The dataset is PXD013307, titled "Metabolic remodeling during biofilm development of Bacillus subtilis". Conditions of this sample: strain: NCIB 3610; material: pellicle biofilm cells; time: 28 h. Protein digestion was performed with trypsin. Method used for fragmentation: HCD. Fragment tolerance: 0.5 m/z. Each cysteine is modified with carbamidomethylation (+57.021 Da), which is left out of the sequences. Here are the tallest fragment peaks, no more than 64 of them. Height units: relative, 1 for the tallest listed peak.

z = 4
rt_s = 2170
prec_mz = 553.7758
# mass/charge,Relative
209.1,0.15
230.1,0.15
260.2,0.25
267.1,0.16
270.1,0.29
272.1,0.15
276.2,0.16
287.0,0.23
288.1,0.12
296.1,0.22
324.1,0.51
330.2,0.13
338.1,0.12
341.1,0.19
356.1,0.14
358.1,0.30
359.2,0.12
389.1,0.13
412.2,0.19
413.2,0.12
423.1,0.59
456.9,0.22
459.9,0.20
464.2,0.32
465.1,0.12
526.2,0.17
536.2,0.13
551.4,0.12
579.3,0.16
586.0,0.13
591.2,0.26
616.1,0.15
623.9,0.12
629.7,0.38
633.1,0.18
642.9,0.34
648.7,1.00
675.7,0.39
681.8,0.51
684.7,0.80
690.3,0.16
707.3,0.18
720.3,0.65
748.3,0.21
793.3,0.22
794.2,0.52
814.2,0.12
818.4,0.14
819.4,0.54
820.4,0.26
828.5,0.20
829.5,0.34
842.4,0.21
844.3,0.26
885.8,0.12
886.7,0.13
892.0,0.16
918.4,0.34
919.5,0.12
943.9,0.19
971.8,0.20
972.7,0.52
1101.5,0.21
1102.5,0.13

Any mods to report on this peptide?
Nope.

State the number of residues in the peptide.
Residues: 21.

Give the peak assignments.
260.2 y2 +LK; 464.2 y4 +GF; 579.3 y5 +D; 707.3 y6 +Q; 844.3 y7 +H; 1101.5 y10 +SGI; 551.4 y10^2; 616.1 y11^2 +E; 720.3 y13^2 +AH; 793.3 y14^2 +F; 885.8 y16^2 +NA; 943.9 y17^2 +D; 971.8 y18^2 +G; 648.7 y18^3; 270.1 b3 +AVV; 389.1 y3-H2O; 690.3 y6-NH3; 684.7 b14^2 or y12^2; 465.1 y4 isotope; 1102.5 y10 isotope

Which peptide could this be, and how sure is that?
- AVVGDNAFAHESGIHQDGFLK, probability 99%

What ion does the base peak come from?
m/z 648.7, ion y18^3, the last 18 residues (GDNAFAHESGIHQDGFLK), charge 3+.